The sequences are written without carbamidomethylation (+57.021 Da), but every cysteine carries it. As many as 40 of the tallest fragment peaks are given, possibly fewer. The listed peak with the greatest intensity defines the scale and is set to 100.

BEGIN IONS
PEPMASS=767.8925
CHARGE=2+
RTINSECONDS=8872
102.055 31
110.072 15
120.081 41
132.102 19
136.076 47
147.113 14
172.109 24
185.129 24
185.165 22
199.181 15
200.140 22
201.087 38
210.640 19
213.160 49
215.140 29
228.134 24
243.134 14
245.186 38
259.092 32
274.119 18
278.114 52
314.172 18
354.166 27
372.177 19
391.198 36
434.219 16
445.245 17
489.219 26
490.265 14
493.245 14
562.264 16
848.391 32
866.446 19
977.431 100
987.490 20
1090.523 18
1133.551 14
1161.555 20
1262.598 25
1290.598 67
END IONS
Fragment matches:
- 102.055: imm. E
- 120.081: imm. F
- 132.102: y1
- 245.186: y2
- 314.172: int. ELA
- 489.219: b8^2
- 562.264: b4
- 848.391: b7
- 977.431: b8
- 1090.523: b9
- 1161.555: b10
- 1262.598: a11
- 1290.598: b11
Candidates: {"RFEETGQELAELL": "99%"}
Mods: none
Theoretical neutral mass: 1533.7675 Da
Precursor error: +1.9 ppm
Matched intensity: 41%
Backbone bonds with an ion: 7 of 12
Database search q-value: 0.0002
Protein match: ADP-ribosylation factor-like protein 3 (ARL3, P36405)
Peptide ends: one end was not made by the enzyme
Order taken from the database: R1-E4, T5-Q7

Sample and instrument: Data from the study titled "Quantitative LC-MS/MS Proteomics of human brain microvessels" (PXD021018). Sample from Homo sapiens. Experimental condition: material: brain microvessels; extract: tryptic peptides (FASP). The digesting enzyme was trypsin. Data were collected with HCD fragmentation on Q Exactive HF.